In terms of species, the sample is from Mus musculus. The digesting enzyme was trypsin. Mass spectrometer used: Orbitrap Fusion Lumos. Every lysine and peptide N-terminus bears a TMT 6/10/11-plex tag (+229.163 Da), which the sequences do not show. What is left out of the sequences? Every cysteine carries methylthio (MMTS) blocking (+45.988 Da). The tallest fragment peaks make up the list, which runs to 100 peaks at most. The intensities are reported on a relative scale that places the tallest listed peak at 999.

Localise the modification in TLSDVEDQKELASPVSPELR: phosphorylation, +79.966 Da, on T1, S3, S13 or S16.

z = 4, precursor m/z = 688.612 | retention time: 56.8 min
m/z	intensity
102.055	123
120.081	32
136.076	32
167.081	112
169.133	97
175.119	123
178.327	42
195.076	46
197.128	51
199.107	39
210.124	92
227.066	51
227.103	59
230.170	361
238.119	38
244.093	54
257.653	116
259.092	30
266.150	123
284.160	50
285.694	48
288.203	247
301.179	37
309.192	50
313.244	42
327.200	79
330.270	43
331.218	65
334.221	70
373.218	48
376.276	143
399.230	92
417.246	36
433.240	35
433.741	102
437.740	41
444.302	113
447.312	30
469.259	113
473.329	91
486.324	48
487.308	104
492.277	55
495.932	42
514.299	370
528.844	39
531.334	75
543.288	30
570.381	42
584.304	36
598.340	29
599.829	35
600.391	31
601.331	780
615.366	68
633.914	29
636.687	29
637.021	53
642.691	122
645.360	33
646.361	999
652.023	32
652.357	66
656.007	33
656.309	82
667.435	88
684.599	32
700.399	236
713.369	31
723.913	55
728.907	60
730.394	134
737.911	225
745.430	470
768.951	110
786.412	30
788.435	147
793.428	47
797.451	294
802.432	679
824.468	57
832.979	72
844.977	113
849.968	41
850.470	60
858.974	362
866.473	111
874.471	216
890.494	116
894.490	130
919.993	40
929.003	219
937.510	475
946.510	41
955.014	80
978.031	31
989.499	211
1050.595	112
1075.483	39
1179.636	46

Ion evidence (y5 at 601.331, y6 at 700.399 and y7 at 797.451) fits S13, not S16. On the basis of b4 at 646.361, b5 at 745.430 and b10^2+ at 802.432, the site that fits is S13, not S3. Compatible with b4 at 646.361, b5 at 745.430 and b10^2+ at 802.432: S13. Not compatible: T1. Modification site S13, peptide TLSDVEDQKELAS[Phospho]PVSPELR.

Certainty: 99%
Fragment ions: 102.055 immonium E; 169.133 internal-PV-CO; 175.119 y1; 197.128 internal-PV; 199.107 internal-PE-CO; 227.103 internal-PE; 230.170 intact tag; 244.093 internal-DQ; 257.653 y4^2+; 266.150 internal-PVS-H2O; 284.160 internal-PVS; 288.203 y2; 331.218 b1; 399.230 y7^2+; 417.246 y3; 433.741 y8-H3PO4^2+; 444.302 b2; 469.259 y9-H3PO4^2+; 486.324 internal-QK; 487.308 internal-KE; 514.299 y4; 531.334 b3; 584.304 y5-NH3; 600.391 internal-KEL; 601.331 y5; 615.366 internal-QKE; 646.361 b4; 700.399 y6; 728.907 b9-H2O^2+; 730.394 internal-EDQK; 737.911 b9^2+; 745.430 b5; 768.951 y12-H3PO4^2+; 793.428 b10-H2O^2+; 797.451 y7; 802.432 b10^2+; 832.979 y13-H3PO4^2+; 849.968 b11-H2O^2+; 850.470 b11-H2O^2+ iso1; 858.974 b11^2+; 866.473 y8-H3PO4; 874.471 b6; 890.494 y14-H3PO4^2+; 894.490 b12^2+; 929.003 b13-H3PO4^2+; 937.510 y9-H3PO4; 955.014 y15-H3PO4^2+; 989.499 b7; 1050.595 y10-H3PO4; 1179.636 y11-H3PO4